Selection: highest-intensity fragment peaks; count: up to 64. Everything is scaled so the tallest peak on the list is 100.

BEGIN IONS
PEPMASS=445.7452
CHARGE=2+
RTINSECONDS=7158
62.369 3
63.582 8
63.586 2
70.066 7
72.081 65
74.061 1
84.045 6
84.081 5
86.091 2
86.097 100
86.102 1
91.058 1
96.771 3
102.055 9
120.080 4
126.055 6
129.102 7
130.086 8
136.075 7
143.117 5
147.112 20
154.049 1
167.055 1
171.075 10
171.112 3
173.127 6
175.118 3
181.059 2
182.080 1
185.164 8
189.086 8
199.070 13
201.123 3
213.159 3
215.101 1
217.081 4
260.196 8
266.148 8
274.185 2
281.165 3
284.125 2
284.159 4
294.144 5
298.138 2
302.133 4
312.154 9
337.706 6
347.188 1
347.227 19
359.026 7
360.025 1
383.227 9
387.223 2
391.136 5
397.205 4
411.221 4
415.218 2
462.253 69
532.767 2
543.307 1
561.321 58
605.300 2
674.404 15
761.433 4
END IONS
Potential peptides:
#1 ESLVDSIK - 0.99
Mods: none
Theoretical neutral mass: 889.4757 Da
Matched intensity: 79%
Bond coverage: 7 of 7
Annotated peaks: 147.11 y1 | 260.20 y2 | 347.23 y3 | 462.25 y4 | 561.32 y5 | 281.17 y5(2+) | 674.40 y6 | 337.71 y6(2+) | 761.43 y7 | 217.08 b2 | 129.10 y1-H2O | 130.09 y1-NH3 | 543.31 y5-H2O | 199.07 b2-H2O | 312.15 b3-H2O | 411.22 b4-H2O | 102.06 a1 | 189.09 a2 | 173.13 internal SL-CO | 185.16 internal LV-CO | 201.12 internal SL | 213.16 internal LV | 215.10 internal VD | 284.13 internal VDS-H2O | 302.13 internal VDS | 415.22 internal SLVD | 72.08 imm(V) | 84.05 imm(E-H2O) | 84.08 imm(K-NH3) | 86.10 imm(L/I)

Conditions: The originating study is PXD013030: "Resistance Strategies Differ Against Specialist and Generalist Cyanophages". Recorded for this sample: organism: Synechococcus; treatment: cyanophage infection. The digestion used trypsin. Instrument used: Q Exactive. Fragmentation used: HCD.